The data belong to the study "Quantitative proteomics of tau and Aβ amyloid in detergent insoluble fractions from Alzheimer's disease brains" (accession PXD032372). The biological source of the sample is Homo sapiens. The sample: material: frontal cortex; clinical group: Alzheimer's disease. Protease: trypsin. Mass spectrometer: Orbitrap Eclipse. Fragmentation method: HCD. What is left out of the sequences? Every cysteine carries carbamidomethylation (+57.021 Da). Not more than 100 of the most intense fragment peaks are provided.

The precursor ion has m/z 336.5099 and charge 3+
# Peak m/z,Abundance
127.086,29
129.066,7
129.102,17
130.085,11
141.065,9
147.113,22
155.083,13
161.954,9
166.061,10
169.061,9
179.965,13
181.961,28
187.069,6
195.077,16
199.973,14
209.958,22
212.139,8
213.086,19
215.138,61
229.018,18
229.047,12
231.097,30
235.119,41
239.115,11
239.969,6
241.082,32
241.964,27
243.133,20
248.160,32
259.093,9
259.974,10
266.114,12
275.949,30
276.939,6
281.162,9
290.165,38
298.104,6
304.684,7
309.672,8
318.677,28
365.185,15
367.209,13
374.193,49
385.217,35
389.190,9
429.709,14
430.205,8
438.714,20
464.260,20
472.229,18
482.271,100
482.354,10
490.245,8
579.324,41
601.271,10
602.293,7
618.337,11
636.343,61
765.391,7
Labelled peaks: 482.271 y4+ | 636.343 y6+ | 215.138 a2+ | 374.193 y7-H2O++ | 579.324 y5+ | 235.119 int PH | 290.165 y5++ | 385.217 y3+ | 248.160 y2+ | 241.082 int EE-H2O | 231.097 int EE-CO | 127.086 int GP-CO | 318.677 y6++ | 147.113 y1+ | 243.133 b2+ | 464.260 y4-H2O+ | 438.714 y8-H2O++ | 129.102 y1-H2O+ | 155.083 int GP | 367.209 y3-H2O+ | 618.337 y6-H2O+ | 130.085 y1-NH3+ | 239.115 int HT | 281.162 y5-H2O++ | 259.093 int EE | 389.190 int GPPH | 169.061 int EG-H2O | 309.672 y6-H2O++ | 765.391 y7+ | 187.069 int EG
Candidate: LEEGPPHTK [99%]
Modifications: none | Intensity explained: 68% | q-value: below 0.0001 | Precursor neutral mass: 1006.508 Da | Order not shown by the fragments: L1-E2